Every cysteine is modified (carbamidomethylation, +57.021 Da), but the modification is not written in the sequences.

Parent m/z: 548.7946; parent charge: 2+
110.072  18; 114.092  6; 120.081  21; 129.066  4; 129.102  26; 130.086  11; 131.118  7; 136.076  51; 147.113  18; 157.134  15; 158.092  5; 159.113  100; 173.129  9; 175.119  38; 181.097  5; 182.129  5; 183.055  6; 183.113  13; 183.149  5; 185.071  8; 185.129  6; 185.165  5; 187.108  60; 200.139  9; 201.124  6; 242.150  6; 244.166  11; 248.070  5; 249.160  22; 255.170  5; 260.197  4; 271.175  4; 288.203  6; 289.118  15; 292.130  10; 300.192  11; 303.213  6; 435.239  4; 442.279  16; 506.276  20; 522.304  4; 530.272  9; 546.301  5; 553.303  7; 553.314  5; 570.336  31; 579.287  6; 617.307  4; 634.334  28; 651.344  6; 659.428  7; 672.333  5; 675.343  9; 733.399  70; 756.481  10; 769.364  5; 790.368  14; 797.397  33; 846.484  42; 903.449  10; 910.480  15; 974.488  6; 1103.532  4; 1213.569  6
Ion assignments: 136.076 = Y immonium; 158.092 = y1-NH3+; 159.113 = a2+; 175.119 = y1+; 187.108 = b2+; 271.175 = y2-NH3+; 288.203 = y2+; 292.130 = int YQ; 300.192 = b3+; 435.239 = y3+; 442.279 = y4-CH4SO+; 506.276 = y4+; 570.336 = y5-CH4SO+; 617.307 = y5-NH3+; 634.334 = y5+; 733.399 = y6-CH4SO+; 797.397 = y6+; 846.484 = y7-CH4SO+; 910.480 = y7+
Interpretation: SVIYQAM(+15.99)LR
P(correct): 99%
Modifications: oxidation on M7
Elemental formula: C48H81N13O14S
Monoisotopic mass: 1095.5747 Da
Error: -0.0 ppm
Intensity explained: 58%
Bond coverage: 7 of 8
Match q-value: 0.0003
Stretches of unproven order: S1-V2

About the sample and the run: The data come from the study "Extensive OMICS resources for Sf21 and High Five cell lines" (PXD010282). The study's record names Spodoptera frugiperda and Trichoplusia ni. Sample details: strain: Sf21; material: cells; extract: tryptic peptides, high pH reversed-phase prefractionated; method: MaxQuant Andromeda peak list, HCD FTMS. Digestion protease: trypsin. Peaks come from MaxQuant's processed lists, in which most multiply charged fragments are given as 1+.